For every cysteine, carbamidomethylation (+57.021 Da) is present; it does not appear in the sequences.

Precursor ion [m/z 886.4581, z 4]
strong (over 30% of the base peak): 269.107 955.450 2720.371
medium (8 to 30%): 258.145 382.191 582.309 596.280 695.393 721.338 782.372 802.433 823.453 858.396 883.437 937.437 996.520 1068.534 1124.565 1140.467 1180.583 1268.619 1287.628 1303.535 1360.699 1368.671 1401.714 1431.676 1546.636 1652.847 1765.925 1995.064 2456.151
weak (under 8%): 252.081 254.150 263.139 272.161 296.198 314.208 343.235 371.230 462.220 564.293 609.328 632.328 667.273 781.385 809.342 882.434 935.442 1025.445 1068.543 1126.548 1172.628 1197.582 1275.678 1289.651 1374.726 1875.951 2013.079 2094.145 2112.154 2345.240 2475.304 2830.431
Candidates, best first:
- MHLSLLQPIIDRPGPWASVYAEIPHSTEDAAK [very likely, 90%]
Mods: none
Chemical formula: C160H248N42O47S
Mass error: +0.1 ppm
Matched intensity: 54%
Backbone bonds with an ion: 13 of 31
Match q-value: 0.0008
Taxon: Streptomyces rimosus
Neutral mass: 3541.803 Da
Peak assignments:
* 258.15 = int(ASV)
* 263.14 = int(VY)
* 269.11 = b2
* 272.16 = y3-NH3
* 296.20 = int(LSL-H2O)
* 314.21 = int(LSL)
* 382.19 = b3
* 564.29 = b5-H2O
* 582.31 = b5
* 667.27 = int(PHSTED)
* 695.39 = b6
* 721.34 = y7
* 823.45 = b7
* 858.40 = y8
* 937.44 = y9-H2O
* 955.45 = y9
* 1068.53 = y10
* 1197.58 = y11
* 1268.62 = y12
* 1360.70 = y25++
* 1431.68 = y13
* 1995.06 = b18-H2O
* 2013.08 = b18
* 2094.15 = b19-H2O
* 2112.15 = b19
* 2475.30 = b22
* 2720.37 = y25
* 2830.43 = y26-H2O

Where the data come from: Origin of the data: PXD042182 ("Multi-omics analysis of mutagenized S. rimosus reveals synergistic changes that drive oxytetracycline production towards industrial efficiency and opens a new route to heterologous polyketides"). Source organism: Streptomyces rimosus subsp. rimosus. Sample details: material: cells. Enzyme used for proteolysis: trypsin. Instrument: Q Exactive HF. Processing: isotope clusters collapsed and converted to charge 1; other peaks left as measured.